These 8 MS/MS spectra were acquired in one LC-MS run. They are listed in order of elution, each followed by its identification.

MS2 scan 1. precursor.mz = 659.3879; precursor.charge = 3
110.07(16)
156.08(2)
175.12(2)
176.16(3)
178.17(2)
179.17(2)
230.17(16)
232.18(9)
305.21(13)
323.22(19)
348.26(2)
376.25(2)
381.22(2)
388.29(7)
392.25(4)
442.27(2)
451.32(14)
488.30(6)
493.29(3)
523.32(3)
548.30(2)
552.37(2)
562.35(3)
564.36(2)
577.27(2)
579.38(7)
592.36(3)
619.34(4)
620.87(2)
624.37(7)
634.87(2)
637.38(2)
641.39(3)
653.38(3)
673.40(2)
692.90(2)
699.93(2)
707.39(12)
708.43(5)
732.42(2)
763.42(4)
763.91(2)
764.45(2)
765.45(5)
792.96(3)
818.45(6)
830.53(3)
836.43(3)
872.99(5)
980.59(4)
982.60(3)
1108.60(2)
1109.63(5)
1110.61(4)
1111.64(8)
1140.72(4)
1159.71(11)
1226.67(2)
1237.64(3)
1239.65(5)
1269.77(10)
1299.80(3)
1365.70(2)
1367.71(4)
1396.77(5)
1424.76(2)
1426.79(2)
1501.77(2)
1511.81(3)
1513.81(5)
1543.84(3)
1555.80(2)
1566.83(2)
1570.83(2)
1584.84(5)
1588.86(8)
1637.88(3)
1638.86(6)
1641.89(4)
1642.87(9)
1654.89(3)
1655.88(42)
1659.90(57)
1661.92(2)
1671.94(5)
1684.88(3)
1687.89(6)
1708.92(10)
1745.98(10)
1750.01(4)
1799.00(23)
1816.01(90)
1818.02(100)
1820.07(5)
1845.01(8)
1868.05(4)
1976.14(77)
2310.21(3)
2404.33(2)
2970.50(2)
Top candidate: (+304.21)-STVDEK(+304.21)EQK(+304.21) (high, 90%)
Calculated mass: 1975.1408 Da; Protein's organism: Rattus norvegicus; Residues the ladder does not order: none
Peak annotations: whole tag at 305.21; b1 at 392.25; y1 at 451.32; b2 at 493.29; y2-NH3 at 562.35; a3 at 564.36; y2 at 579.38; b3 at 592.36; b6++ at 634.87; precursor-H2O+++ at 653.38; y6++ at 692.90; b4 at 707.39; y3 at 708.43; b8++ at 763.42; y8++ at 792.96; b5 at 836.43; y4 at 1140.72; y5 at 1269.77; precursor at 1976.14

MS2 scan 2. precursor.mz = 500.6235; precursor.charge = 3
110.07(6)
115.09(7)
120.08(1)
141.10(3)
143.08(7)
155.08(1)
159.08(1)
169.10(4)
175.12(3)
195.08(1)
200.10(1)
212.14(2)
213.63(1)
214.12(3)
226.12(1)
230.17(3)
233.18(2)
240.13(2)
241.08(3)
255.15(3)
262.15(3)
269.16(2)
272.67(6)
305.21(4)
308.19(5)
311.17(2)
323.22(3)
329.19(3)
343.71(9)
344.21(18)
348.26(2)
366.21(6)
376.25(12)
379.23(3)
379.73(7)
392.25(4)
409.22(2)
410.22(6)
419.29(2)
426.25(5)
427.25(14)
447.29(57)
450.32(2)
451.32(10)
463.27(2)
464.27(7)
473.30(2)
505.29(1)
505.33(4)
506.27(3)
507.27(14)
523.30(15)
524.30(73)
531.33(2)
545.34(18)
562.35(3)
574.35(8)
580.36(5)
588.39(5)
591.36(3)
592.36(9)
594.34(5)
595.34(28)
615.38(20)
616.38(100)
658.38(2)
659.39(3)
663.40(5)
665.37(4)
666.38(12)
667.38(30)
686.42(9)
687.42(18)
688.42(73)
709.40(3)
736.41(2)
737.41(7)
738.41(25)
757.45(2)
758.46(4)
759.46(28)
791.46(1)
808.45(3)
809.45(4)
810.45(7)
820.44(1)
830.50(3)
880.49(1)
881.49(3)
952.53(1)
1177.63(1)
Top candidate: (+304.21)-SLSAQEEK(+304.21) (high, 90%)
Calculated mass: 1498.8488 Da; Residues the ladder does not order: none
Peak annotations: whole tag at 305.21; b1 at 392.25; y1 at 451.32; b2 at 505.33; y2-H2O at 562.35; b3-H2O at 574.35; y2 at 580.36; b3 at 592.36; b4 at 663.40; y3 at 709.40; b5 at 791.46; y4-NH3 at 820.44

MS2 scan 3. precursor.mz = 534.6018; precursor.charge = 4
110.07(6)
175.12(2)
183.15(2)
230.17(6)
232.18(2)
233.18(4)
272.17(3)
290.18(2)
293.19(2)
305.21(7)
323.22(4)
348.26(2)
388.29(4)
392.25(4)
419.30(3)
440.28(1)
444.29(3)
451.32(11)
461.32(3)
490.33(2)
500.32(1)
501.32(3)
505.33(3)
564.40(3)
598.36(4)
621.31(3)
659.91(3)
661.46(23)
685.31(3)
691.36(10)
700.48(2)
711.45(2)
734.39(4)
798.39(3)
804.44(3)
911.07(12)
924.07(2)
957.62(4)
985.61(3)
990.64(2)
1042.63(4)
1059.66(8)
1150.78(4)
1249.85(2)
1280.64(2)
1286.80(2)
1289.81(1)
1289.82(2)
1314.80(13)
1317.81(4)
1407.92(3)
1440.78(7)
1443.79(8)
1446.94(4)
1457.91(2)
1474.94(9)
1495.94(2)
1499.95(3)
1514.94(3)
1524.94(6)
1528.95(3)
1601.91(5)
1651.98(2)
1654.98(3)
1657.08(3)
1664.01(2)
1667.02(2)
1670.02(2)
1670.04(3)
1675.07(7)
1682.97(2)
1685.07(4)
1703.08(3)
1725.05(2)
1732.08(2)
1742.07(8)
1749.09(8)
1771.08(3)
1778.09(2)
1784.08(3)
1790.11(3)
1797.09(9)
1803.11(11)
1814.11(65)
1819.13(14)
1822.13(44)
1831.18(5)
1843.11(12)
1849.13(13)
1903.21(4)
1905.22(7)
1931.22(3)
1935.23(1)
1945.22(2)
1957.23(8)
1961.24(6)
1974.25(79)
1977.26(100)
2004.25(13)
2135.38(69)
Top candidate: (+304.21)-RPGIGTVGK(+304.21)PIK(+304.21) (high, 90%)
Calculated mass: 2134.3772 Da; Protein's organism: Rattus norvegicus; Residues the ladder does not order: P2-I4, G5-T6
Peak annotations: whole tag at 305.21; y1 at 451.32; b1 at 461.32; y2 at 564.40; b3-NH3 at 598.36; y3 at 661.46; b4-NH3 at 711.45; a7 at 957.62; b7 at 985.61; b8 at 1042.63; y5 at 1150.78; y6 at 1249.85; y8 at 1407.92; a9 at 1446.94; b9-NH3 at 1457.91; b9 at 1474.94; y11-H2O at 1657.08; y11 at 1675.07; b11 at 1685.07; precursor at 2135.38

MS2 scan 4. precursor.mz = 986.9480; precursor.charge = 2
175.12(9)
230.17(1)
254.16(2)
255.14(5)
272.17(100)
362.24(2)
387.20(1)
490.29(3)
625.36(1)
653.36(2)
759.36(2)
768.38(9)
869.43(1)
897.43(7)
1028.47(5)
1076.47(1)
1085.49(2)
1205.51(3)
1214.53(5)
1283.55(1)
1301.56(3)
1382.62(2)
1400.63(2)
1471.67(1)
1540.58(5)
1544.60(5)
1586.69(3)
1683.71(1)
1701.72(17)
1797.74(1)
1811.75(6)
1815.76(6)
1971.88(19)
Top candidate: (+304.21)-GQYDEMGESVADDPR (very high, 99%)
Calculated mass: 1971.8805 Da; Protein's organism: Rattus norvegicus; Residues the ladder does not order: none
Peak annotations: y1 at 175.12; y2-H2O at 254.16; y2-NH3 at 255.14; y2 at 272.17; b1 at 362.24; y3 at 387.20; b2 at 490.29; a3 at 625.36; b3 at 653.36; y7 at 759.36; b4 at 768.38; a5 at 869.43; b5 at 897.43; b6 at 1028.47; y10 at 1076.47; b7 at 1085.49; y11 at 1205.51; b8 at 1214.53; b9-H2O at 1283.55; b9 at 1301.56; b10-H2O at 1382.62; b10 at 1400.63; b11 at 1471.67; b12 at 1586.69; b13-H2O at 1683.71; b13 at 1701.72

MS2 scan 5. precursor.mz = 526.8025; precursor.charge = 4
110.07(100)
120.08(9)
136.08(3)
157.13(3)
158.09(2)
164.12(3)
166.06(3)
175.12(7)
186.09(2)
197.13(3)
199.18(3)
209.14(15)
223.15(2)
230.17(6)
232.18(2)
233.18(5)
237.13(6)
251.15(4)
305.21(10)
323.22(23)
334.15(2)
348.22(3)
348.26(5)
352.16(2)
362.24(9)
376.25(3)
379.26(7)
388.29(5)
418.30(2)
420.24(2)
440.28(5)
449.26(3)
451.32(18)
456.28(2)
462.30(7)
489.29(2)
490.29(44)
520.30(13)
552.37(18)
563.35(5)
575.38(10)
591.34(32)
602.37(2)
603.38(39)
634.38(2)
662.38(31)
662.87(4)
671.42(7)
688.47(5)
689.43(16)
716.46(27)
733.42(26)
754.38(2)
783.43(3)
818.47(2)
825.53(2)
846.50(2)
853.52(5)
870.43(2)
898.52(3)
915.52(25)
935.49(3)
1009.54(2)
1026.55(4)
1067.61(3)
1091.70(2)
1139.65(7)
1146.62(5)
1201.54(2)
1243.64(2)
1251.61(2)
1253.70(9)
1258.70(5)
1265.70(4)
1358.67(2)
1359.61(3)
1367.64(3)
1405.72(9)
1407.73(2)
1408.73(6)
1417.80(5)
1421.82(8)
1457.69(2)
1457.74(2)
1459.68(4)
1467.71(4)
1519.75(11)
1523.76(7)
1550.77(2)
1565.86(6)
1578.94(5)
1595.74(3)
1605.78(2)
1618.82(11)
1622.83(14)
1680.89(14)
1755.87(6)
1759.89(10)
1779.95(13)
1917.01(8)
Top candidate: (+304.21)-ASGAAAIITEPEHTK(+304.21) (very high, 99%)
Calculated mass: 2103.1821 Da; Protein's organism: Rattus norvegicus; Residues the ladder does not order: S2-G3, I8-E10
Peak annotations: immonium H at 110.07; whole tag at 305.21; a1 at 348.26; b1 at 376.25; y8+++ at 420.24; y5-H2O++ at 449.26; y1 at 451.32; b3 at 520.30; y2 at 552.37; a4 at 563.35; b4 at 591.34; a5 at 634.38; b5 at 662.38; y3-H2O at 671.42; y3 at 689.43; b6 at 733.42; y4 at 818.47; b7 at 846.50; y5 at 915.52; y6-H2O at 1026.55; y8 at 1258.70

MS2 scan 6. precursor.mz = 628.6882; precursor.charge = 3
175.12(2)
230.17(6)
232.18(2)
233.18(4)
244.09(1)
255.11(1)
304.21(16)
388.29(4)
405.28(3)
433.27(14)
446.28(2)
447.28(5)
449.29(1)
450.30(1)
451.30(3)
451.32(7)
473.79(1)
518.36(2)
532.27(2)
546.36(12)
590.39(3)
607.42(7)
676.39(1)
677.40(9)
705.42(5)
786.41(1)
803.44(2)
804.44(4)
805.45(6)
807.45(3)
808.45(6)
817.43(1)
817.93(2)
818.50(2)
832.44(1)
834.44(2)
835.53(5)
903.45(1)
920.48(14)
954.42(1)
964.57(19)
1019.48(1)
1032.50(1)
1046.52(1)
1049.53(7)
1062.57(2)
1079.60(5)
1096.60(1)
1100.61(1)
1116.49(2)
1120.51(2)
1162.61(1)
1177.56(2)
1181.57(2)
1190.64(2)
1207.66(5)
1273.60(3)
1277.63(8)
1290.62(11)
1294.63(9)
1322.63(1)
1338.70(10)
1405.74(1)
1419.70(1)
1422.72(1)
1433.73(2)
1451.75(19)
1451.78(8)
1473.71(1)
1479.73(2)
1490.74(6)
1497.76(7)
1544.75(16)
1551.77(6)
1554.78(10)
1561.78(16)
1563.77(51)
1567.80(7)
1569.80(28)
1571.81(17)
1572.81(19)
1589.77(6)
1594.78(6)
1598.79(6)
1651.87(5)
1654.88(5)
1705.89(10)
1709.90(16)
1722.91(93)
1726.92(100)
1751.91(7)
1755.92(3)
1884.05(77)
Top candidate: (+304.21)-QLMQDELDRK(+304.21) (very high, 99%)
Calculated mass: 1883.0432 Da; Protein's organism: Rattus norvegicus; Residues the ladder does not order: none
Peak annotations: y2++ at 304.21; a1 at 405.28; b1 at 433.27; y1 at 451.32; y5-H2O++ at 473.79; a2 at 518.36; b2 at 546.36; y2-NH3 at 590.39; y2 at 607.42; b3 at 677.40; y3-NH3 at 705.42; b4 at 805.45; y4-NH3 at 818.50; y4 at 835.53; b5-NH3 at 903.45; b5 at 920.48; y5 at 964.57; b6-NH3 at 1032.50; b6 at 1049.53; y6-NH3 at 1062.57; y6 at 1079.60; b7 at 1162.61; y7-NH3 at 1190.64; y7 at 1207.66; b8 at 1277.63; y8 at 1338.70; a9 at 1405.74; b9 at 1433.73; y9 at 1451.78; precursor at 1884.05

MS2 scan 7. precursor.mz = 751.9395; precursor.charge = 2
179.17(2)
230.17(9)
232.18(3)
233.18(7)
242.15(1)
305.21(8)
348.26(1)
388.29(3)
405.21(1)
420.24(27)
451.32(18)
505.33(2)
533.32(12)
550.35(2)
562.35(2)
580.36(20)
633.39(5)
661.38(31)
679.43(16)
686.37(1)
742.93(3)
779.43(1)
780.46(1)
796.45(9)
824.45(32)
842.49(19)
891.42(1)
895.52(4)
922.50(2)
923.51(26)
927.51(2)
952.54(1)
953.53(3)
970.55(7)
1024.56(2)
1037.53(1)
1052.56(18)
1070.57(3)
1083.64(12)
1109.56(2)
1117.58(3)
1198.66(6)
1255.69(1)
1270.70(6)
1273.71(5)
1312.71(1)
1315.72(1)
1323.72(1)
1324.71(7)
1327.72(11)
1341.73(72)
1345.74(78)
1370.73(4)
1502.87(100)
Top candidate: (+304.21)-DLQYVEK(+304.21) (very high, 99%)
Calculated mass: 1501.8637 Da; Protein's organism: Rattus norvegicus; Residues the ladder does not order: none
Peak annotations: internal LQ at 242.15; whole tag at 305.21; internal LQY at 405.21; b1 at 420.24; y1 at 451.32; a2 at 505.33; b2 at 533.32; y2-H2O at 562.35; y2 at 580.36; a3 at 633.39; b3 at 661.38; y3 at 679.43; precursor-H2O++ at 742.93; a4 at 796.45; b4 at 824.45; y4 at 842.49; a5 at 895.52; b5 at 923.51; y5-H2O at 952.54; y5-NH3 at 953.53; y5 at 970.55; a6 at 1024.56; b6 at 1052.56; y6 at 1083.64; precursor at 1502.87

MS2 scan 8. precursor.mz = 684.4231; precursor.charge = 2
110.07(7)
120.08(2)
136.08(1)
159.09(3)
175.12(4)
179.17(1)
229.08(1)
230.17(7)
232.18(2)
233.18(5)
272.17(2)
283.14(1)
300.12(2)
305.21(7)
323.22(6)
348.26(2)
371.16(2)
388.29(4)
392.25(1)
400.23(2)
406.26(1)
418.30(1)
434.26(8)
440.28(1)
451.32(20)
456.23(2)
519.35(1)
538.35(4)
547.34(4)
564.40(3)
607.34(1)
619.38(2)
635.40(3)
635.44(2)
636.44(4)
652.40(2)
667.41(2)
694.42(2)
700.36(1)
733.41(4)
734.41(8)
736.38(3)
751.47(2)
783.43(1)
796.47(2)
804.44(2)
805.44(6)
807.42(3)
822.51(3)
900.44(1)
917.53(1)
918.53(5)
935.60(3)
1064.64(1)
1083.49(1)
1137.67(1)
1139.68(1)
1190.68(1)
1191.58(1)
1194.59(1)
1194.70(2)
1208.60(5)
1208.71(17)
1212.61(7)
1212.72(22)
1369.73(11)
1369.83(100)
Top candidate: (+304.21)-EIADAIK(+304.21) (high, 90%)
Calculated mass: 1366.8317 Da; Protein's organism: Rattus norvegicus; Residues the ladder does not order: A3-D4
Peak annotations: whole tag at 305.21; a1 at 406.26; b1 at 434.26; y1 at 451.32; a2 at 519.35; b2 at 547.34; y2 at 564.40; y3 at 635.44; b4 at 733.41; b5 at 804.44; b6 at 917.53

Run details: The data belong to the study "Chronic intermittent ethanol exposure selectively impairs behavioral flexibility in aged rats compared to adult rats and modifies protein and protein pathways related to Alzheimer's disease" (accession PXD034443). The biological material was derived from Rattus norvegicus. Experimental condition: material: hippocampus; time: aged (70 weeks old at start); tmt mix: ethanol gavage and water gavage rats; fraction: 23. The digesting enzyme was trypsin. MS used: Q Exactive HF.